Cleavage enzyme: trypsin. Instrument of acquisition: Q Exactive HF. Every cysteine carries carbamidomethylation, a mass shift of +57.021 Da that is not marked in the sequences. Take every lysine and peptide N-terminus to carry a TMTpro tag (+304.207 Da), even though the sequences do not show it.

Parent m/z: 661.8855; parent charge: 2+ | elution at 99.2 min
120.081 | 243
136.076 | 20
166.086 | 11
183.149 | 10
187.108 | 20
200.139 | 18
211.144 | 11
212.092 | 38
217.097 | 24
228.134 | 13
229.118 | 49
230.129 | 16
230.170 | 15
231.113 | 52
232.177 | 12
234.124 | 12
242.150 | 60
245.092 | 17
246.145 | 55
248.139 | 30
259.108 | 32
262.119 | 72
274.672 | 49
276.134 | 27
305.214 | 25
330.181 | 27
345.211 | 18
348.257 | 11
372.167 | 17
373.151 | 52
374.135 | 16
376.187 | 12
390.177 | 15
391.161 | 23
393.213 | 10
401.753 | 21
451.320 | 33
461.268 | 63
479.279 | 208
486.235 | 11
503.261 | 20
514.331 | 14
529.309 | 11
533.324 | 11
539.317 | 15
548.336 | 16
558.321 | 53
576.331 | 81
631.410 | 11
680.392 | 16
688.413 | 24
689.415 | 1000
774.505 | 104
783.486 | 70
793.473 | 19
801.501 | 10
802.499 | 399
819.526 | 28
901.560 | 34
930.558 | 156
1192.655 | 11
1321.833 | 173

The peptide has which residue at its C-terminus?
L/I, leucine or isoleucine.

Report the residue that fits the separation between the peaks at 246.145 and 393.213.
Subtraction gives 147.068, which matches the residue mass of phenylalanine (F) (147.068).

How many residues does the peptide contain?
9 amino acid residues.

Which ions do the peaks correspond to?
246.145 y2, 393.213 y3, 479.279 b2, 576.331 b3, 689.415 b4, 802.499 b5, 930.558 b6, 228.134 y2-18, 229.118 y2-17, 376.187 y3-17, 503.261 y4-18, 461.268 b2-18, 558.321 b3-18, 548.336 a3, 774.505 a5, 183.149 int(PL-28), 211.144 int(PL), 234.124 int(FN-28), 242.150 int(IQ), 248.139 int(QF-28), 262.119 int(FN), 276.134 int(QF), 390.177 int(QFN), 120.081 F immonium, 305.214 cleaved tag

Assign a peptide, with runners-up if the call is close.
{"SSPLIQFNL": "very strong"}

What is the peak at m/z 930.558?
The peak at m/z 930.558 belongs to b6, i.e. the first 6 residues (SSPLIQ), charge 1+.

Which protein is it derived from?
AP-2 complex subunit alpha-2 (Ap2a2, P18484), residues 516 to 524.